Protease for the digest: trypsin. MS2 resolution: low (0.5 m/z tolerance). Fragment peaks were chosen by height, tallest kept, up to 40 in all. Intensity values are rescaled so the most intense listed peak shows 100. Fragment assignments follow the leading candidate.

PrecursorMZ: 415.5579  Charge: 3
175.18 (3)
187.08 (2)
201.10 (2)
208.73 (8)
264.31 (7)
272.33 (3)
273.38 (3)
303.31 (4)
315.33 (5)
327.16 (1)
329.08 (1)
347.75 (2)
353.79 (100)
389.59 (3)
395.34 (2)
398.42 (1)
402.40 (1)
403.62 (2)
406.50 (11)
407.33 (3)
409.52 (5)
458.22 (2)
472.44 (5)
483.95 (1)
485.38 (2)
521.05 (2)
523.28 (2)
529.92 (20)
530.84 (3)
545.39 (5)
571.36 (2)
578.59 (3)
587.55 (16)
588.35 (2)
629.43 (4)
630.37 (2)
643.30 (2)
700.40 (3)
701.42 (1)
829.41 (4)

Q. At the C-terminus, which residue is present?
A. That is arginine (R).

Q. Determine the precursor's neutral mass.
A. Mass (neutral) 1243.652 Da, computed as (m/z − 1.00728) × 3.

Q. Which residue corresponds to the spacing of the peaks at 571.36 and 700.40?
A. The gap is 129.04, which matches glutamate (E), residue mass 129.04.

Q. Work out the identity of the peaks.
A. 175.18 (y(1) +R) | 303.31 (y(2) +K) | 208.73 (y(3)^2+ +L) | 545.39 (y(4) +E) | 273.38 (y(4)^2+) | 472.44 (y(7)^2+ +RIE) | 529.92 (y(8)^2+ +D) | 353.79 (y(8)^3+) | 587.55 (y(9)^2+ +D) | 571.36 (b(5)) | 700.40 (b(6) +E) | 829.41 (b(7) +E) | 406.50 (b(7)-H2O^2+) | 701.42 (b(6) M+1)

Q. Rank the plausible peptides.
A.
#1 ADDRIEELKR (confidence 99%)

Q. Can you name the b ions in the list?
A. b5, b6 and b7.

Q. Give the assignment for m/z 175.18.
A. m/z 175.18 is labelled y(1), which refers to the last residue (R), charge 1+.

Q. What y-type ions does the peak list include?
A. y1, y2, y3, y4, y7, y8 and y9.

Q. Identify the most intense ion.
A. What appears at m/z 353.79 is y(8)^3+, namely the last 8 residues (DRIEELKR), charge 3+.